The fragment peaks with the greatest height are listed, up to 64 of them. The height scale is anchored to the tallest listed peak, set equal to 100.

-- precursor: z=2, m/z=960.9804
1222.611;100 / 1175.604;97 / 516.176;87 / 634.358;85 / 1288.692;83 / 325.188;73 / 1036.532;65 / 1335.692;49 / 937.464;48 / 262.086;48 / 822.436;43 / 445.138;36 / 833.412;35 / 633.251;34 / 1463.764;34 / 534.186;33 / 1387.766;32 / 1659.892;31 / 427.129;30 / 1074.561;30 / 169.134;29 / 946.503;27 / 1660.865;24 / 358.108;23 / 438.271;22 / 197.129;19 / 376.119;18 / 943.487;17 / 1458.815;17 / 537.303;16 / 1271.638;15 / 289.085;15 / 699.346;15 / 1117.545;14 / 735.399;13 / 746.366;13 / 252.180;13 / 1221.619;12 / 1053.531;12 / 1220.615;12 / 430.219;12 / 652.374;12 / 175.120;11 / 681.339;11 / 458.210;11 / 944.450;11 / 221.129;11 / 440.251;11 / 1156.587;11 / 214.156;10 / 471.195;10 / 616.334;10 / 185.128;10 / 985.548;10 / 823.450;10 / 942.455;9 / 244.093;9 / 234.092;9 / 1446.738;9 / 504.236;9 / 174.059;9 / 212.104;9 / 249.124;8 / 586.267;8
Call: (+42.01)-MDSSAVITQISK(+114.04)EEAR
Reliability: 90%
Modified residues: acetylation on the N-terminus and a diglycine remnant of ubiquitin on K12
Theoretical neutral mass: 1919.9259 Da
Precursor mass error: +10.6 ppm
Cleavages seen: 13 of 15
Species: Homo sapiens
Measured neutral mass: 1919.946 Da
Labelled peaks: 175.120 y1; 504.236 y4; 746.366 y5; 833.412 y6; 946.503 y7; 1074.561 y8; 1175.604 y9; 1288.692 y10; 1387.766 y11; 1458.815 y12; 174.059 b1; 289.085 b2; 376.119 b3; 534.186 b5; 633.251 b6; 1271.638 y10-NH3; 358.108 b3-H2O; 445.138 b4-H2O; 516.176 b5-H2O

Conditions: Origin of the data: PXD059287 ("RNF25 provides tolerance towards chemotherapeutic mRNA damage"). The sample under study is from Homo sapiens. Conditions of this sample: strain: HAP1; material: cells; dose: 5 µM; time: 4 hours; extract: diGly (ubiquitin remnant) peptide enrichment. The proteins underwent trypsin digestion. MS2 spectra: HCD, acquired on Q Exactive Plus.